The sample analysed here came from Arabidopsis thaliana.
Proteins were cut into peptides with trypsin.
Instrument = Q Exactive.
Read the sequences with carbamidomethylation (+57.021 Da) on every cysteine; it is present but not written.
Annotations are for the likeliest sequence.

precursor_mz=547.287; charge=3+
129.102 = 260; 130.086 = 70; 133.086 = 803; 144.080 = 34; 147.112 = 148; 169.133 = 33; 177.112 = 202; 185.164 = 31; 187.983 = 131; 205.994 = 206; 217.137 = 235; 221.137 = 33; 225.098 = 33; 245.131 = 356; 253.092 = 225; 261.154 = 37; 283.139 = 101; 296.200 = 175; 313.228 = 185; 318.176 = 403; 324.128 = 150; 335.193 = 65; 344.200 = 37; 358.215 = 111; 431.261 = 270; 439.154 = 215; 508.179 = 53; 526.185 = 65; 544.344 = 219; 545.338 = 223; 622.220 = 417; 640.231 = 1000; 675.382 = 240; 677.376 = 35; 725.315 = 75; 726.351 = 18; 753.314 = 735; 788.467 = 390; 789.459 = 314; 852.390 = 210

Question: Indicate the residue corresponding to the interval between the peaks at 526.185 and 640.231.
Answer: Measured gap 114.046 versus residue mass 114.043: a match to asparagine (N).

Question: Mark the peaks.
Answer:
* 147.112 = y1+ +K
* 261.154 = y2+ +N
* 318.176 = y3+ +G
* 431.261 = y4+ +I
* 544.344 = y5+ +L
* 675.382 = y6+ +M
* 788.467 = y7+ +I
* 253.092 = b2+ +DH
* 324.128 = b3+ +A
* 439.154 = b4+ +D
* 526.185 = b5+ +S
* 640.231 = b6+ +N
* 753.314 = b7+ +I
* 129.102 = y1-H2O+
* 130.086 = y1-NH3+
* 508.179 = b5-H2O+
* 622.220 = b6-H2O+
* 225.098 = a2+
* 725.315 = a7+
* 217.137 = internal IM-CO
* 245.131 = internal IM
* 344.200 = internal VIM
* 358.215 = internal IML

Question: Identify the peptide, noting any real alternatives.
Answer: DHADSNIVIMLIGNK, 99%

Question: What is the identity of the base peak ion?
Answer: The peak at m/z 640.231 is assigned to b6+, which represents the first 6 residues (DHADSN), charge 1+.

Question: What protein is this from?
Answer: Ras-related protein RABA2a (RABA2A, O04486), residues 112 to 126 (other genes whose proteins hold it: 1).

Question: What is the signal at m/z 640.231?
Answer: Ion b6+ is the peak at m/z 640.231: the first 6 residues (DHADSN), charge 1+.

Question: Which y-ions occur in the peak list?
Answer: y1, y2, y3, y4, y5, y6 and y7.